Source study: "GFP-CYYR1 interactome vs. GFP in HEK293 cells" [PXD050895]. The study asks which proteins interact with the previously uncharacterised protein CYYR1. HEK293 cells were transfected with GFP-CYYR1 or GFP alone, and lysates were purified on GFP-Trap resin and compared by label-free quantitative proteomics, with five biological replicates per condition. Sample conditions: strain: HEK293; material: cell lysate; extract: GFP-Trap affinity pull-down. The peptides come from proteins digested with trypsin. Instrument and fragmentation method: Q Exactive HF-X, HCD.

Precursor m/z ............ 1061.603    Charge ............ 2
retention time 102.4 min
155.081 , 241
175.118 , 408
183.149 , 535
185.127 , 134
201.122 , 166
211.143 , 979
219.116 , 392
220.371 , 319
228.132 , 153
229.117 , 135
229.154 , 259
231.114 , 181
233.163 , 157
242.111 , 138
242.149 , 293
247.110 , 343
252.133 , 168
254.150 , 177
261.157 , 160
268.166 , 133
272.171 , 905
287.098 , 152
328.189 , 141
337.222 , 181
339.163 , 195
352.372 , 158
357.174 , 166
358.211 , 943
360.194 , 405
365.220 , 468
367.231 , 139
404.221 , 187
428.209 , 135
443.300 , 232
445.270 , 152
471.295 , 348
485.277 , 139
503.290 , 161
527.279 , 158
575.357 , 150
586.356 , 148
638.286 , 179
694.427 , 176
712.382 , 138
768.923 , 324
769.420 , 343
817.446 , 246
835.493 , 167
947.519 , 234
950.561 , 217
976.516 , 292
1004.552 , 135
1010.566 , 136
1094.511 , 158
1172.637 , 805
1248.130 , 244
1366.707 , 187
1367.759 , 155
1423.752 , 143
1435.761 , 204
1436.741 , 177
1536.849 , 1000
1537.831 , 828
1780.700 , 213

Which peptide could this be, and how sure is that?
LQDAVLGAAHPVPPGLPLFLP 99%

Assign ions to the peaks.
m/z 1536.849: b16
m/z 211.143: y2-H2O
m/z 358.211: y3-H2O
m/z 1172.637: b12
m/z 471.295: y4-H2O
m/z 769.420: b16²⁺ isotope
m/z 768.923: b16²⁺
m/z 242.149: b2
m/z 976.516: b10
m/z 229.154: y2
m/z 817.446: b17²⁺
m/z 947.519: b19²⁺
m/z 950.561: y9
m/z 339.163: b3-H2O
m/z 252.133: internal PPG
m/z 357.174: b3
m/z 527.279: b5
m/z 586.356: y5
m/z 1423.752: b15
m/z 712.382: b15²⁺
m/z 428.209: b4
m/z 268.166: internal PGL

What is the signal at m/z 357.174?
At m/z 357.174 the ion is b3, which denotes the first 3 residues (LQD), charge 1+.

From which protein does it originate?
Programmed cell death protein 2-like (PDCD2L, Q9BRP1), residues 167 to 187.

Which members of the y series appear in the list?
y2, y5 and y9.